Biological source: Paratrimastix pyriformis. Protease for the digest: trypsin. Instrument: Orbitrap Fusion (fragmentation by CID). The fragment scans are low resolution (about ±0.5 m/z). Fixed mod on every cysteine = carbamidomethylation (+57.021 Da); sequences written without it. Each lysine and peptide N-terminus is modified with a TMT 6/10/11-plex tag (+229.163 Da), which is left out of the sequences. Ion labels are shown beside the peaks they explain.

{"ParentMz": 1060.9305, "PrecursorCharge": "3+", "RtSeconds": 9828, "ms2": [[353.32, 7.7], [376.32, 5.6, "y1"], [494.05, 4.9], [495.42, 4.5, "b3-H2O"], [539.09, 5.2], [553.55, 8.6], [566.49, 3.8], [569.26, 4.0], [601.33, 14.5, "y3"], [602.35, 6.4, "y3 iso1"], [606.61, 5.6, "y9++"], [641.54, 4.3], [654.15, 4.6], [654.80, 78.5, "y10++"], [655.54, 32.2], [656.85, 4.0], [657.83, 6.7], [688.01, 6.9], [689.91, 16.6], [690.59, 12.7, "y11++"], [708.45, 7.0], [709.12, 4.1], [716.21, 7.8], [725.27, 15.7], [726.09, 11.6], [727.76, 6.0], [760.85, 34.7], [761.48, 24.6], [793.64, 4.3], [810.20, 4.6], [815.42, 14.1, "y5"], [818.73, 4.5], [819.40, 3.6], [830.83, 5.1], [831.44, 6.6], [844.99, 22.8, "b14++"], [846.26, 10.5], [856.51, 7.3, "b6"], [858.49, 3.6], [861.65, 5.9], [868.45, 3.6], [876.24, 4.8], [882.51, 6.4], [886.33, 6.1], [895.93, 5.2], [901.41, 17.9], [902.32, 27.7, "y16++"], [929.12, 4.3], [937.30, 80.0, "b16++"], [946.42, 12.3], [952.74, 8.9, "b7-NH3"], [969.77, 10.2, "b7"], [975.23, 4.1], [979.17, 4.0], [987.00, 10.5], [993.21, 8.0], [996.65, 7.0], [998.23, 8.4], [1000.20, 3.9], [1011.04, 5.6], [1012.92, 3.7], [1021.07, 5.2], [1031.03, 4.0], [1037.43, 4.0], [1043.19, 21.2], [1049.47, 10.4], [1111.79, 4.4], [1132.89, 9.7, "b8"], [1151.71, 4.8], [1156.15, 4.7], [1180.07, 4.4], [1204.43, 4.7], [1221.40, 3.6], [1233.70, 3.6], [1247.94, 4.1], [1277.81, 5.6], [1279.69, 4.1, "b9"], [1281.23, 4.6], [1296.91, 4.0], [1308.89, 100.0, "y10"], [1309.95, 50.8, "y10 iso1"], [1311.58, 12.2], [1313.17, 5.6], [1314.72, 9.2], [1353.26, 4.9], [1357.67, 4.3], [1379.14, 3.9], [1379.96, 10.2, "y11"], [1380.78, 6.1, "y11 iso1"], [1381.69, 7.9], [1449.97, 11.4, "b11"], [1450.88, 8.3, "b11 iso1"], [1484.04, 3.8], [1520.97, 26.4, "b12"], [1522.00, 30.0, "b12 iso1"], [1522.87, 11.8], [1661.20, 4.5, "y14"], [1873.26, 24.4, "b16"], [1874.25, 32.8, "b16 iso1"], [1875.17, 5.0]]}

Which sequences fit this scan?
LIGDNNLYFVAAPALAPPEVAVDPQK [0.99]

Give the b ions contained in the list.
b6, b7, b8, b9, b11, b12, b14 and b16.